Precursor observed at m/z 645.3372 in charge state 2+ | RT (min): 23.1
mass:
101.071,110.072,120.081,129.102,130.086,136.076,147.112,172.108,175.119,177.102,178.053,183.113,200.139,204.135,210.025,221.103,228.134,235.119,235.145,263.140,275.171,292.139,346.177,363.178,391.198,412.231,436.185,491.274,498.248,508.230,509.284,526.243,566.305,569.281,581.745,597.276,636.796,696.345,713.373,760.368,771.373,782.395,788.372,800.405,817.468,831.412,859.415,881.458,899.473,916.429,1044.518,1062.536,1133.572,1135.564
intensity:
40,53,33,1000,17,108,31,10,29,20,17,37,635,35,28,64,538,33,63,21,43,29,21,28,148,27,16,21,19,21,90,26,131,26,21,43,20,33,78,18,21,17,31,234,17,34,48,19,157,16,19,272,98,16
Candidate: [Carbamidomethyl]-VAYVSFGPHAGK
Match confidence: 0.85
Formula: C60H88N16O16
Monoisotopic mass: 1288.6564 Da
Bond coverage: 11 of 11
Protein: Large ribosomal subunit protein eL14 (RPL14, P50914)
Position in protein: 12-23
Protein's organism: Homo sapiens
Neutral mass: 1288.660 Da
Explained peaks: {"y1": 147.11, "y2": 204.14, "y3": 275.17, "y4": 412.23, "y5": 509.28, "y6": 566.31, "y7": 713.37, "y8": 800.41, "y9": 899.47, "y10": 1062.54, "y11": 1133.57, "b2": 228.13, "b3": 391.20, "y1-17": 130.09, "y7-17": 696.35, "y8-18": 782.40, "y9-18": 881.46, "y10-18": 1044.52, "a1": 129.10, "a2": 200.14, "internal-PH": 235.12, "internal-YV-28": 235.15, "internal-YV": 263.14, "internal-GPH": 292.14, "internal-GPHA": 363.18, "imm H": 110.07, "imm F": 120.08, "imm Y": 136.08}

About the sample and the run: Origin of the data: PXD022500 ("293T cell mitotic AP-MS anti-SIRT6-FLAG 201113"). Organism of origin: Homo sapiens. The proteins underwent trypsin digestion. Run on Q Exactive HF, fragmented with HCD.